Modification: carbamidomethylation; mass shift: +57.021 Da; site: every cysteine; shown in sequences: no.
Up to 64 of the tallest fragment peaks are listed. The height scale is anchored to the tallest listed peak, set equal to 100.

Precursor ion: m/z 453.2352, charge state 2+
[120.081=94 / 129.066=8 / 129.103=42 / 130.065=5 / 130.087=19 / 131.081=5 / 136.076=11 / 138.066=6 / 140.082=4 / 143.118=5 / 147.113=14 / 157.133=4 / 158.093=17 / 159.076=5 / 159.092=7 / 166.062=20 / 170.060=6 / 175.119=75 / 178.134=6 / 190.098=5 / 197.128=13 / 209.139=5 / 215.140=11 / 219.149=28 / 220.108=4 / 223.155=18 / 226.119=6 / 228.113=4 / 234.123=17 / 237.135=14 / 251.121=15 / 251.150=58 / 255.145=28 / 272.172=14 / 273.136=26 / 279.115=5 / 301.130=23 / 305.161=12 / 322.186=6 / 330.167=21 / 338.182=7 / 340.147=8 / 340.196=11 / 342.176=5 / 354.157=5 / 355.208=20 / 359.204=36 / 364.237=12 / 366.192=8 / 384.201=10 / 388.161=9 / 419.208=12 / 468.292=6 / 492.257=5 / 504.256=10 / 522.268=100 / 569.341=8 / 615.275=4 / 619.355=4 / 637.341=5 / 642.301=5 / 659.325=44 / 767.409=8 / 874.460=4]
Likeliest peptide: FVHYSPR
Certainty: very high, 99%
Modifications: none | Bonds covered: 5 of 6 | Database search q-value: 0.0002 | Measured neutral mass: 904.456 Da
Labelled peaks:
120.081	imm(F)
136.076	imm(Y)
158.093	y1-NH3
175.119	y1
209.139	int(VH-CO)
219.149	a2
237.135	int(VH)
255.145	y2-NH3
272.172	y2
273.136	int(HY-CO)
301.130	int(HY)
330.167	y5²⁺
342.176	y3-NH3
359.204	y3
366.192	b3-H2O
384.201	b3
388.161	int(HYS)
504.256	y4-H2O
522.268	y4
642.301	y5-NH3
659.325	y5

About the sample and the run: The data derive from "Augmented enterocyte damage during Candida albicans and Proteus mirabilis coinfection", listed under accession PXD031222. The study's record names Candida albicans and Proteus mirabilis HI4320. Experimental condition: strain: HI4320; medium: KBM cell culture medium; treatment: none (unconditioned medium); time: 5 h. Peptides were produced with trypsin as the protease. Source instrument: Q Exactive HF.